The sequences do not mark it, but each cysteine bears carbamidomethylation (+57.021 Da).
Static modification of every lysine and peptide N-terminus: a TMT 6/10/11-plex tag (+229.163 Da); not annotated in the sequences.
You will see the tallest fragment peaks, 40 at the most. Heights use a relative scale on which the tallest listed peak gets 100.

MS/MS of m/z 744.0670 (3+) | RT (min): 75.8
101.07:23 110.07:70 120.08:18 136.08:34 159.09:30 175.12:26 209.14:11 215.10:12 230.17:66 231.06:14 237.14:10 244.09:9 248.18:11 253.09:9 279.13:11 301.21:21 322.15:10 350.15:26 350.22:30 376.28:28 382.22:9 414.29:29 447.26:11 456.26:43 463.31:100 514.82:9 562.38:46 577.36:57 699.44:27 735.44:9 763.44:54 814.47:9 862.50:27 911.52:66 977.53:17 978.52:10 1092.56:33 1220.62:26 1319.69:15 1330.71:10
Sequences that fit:
1) ALYWVDDQVPDHVSK, 99%
Mods: only the fixed ones | Chemical formula: C97[13C]8H158N22[15N]2O29 | Monoisotopic mass: 2229.1836 Da | Precursor mass error: -2.0 ppm | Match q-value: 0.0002 | Precursor neutral mass: 2229.179 Da
Peak assignments:
101.07,imm. Q
110.07,imm. H
136.08,imm. Y
159.09,imm. W
209.14,internal HV-CO
215.10,internal VD
230.17,intact tag
231.06,internal DD
237.14,internal HV
244.09,internal DQ
253.09,internal DH
301.21,b1
322.15,internal YW-CO
350.15,internal YW
350.22,y4^2+
376.28,y1
414.29,b2
447.26,y6-H2O^2+
456.26,y6^2+
463.31,y2
562.38,y3
577.36,b3
699.44,y4
735.44,a4
763.44,b4
862.50,b5
911.52,y6
977.53,b6
1092.56,b7
1220.62,b8
1319.69,b9

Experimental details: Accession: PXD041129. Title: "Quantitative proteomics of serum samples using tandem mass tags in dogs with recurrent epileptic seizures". The analysed material came from Canis lupus. Sample conditions: material: serum. The peptides come from proteins digested with trypsin. Note that the instrument was Q Exactive.